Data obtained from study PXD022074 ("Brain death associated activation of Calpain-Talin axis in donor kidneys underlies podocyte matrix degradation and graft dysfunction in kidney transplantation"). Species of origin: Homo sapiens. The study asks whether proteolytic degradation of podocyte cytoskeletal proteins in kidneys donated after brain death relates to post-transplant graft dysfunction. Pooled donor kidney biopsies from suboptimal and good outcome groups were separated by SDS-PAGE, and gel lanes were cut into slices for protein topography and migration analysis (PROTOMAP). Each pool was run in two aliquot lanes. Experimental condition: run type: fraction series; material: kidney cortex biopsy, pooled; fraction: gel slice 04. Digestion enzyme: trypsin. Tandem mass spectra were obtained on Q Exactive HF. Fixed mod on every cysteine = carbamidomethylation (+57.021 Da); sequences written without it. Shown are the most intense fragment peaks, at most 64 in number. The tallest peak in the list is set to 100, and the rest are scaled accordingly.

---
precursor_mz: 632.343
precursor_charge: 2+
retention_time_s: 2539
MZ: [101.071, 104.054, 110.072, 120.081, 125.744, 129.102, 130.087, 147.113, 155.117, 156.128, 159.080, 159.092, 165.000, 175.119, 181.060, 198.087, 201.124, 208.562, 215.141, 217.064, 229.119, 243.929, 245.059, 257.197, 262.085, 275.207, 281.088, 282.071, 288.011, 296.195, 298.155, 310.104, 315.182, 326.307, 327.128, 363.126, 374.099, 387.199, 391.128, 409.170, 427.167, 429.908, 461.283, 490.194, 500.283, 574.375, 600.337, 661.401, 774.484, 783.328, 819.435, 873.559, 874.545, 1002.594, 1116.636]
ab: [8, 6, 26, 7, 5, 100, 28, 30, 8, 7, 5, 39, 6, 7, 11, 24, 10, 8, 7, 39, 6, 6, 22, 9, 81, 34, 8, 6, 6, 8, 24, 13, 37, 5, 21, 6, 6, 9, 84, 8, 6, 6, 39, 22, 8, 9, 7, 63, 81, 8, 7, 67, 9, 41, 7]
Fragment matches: 104.054 = Imm-M, 129.102 = y1-18, 130.087 = y1-17, 147.113 = y1, 159.092 = Imm-W, 198.087 = b2-64, 201.124 = internal IS, 229.119 = internal EV, 245.059 = b2-17, 257.197 = y2-18, 262.085 = b2, 275.207 = y2, 315.182 = internal WK, 327.128 = b3-64, 374.099 = b3-17, 387.199 = internal SLW, 391.128 = b3, 461.283 = y3, 490.194 = b4, 500.283 = internal ISLW, 574.375 = y4, 600.337 = p-64^2+, 661.401 = y5, 774.484 = y6, 873.559 = y7, 1002.594 = y8, 1116.636 = y9
Shortlist:
  M(+15.99)NEVISLWKK, almost certain
Modifications: oxidation on M1; Chemical formula: C57H94N14O16S; Bond coverage: 9 of 9; Species: Homo sapiens; Order not fixed by the main ion series: none